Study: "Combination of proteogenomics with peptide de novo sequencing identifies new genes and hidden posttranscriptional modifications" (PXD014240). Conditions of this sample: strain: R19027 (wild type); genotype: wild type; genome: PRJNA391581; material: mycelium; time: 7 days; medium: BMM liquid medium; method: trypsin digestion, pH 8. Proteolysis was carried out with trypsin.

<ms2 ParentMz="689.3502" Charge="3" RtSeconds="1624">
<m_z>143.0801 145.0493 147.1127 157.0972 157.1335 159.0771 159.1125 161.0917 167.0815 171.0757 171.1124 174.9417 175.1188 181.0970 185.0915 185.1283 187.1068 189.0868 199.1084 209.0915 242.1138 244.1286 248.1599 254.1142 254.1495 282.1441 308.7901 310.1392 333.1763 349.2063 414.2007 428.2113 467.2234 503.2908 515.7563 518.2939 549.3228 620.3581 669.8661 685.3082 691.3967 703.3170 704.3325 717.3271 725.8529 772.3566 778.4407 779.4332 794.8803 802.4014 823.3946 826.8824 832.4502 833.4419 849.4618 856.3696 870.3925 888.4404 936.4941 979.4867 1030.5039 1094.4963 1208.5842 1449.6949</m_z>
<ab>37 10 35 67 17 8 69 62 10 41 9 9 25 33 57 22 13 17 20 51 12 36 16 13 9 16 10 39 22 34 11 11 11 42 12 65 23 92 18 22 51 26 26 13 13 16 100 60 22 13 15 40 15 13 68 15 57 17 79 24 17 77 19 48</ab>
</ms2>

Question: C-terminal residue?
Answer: It is lysine (K).

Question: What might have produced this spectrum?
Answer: GVSPSPSGTASTTSASAATVTTK
Certainty: 99%
Could also be: -

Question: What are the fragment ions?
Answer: 147.1127 (y_1), 157.0972 (b_2), 242.1138 (PSG internal), 244.1286 (b_3), 248.1599 (y_2), 282.1441 (PSP internal), 349.2063 (y_3), 428.2113 (b_5), 549.3228 (y_5), 620.3581 (y_6), 691.3967 (y_7), 778.4407 (y_8), 823.3946 (b_10-H2O), 832.4502 (y_9-NH3), 849.4618 (y_9), 936.4941 (y_10), 1208.5842 (y_13-NH3)

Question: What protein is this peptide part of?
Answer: Dolichyl-diphosphooligosaccharide--protein glycosyltransferase subunit OST2 (SMACR_00392, A0A8S8ZJ81), residues 13 to 35.

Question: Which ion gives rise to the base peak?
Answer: The ion y_8 accounts for m/z 778.4407: the last 8 residues (SAATVTTK), charge 1+.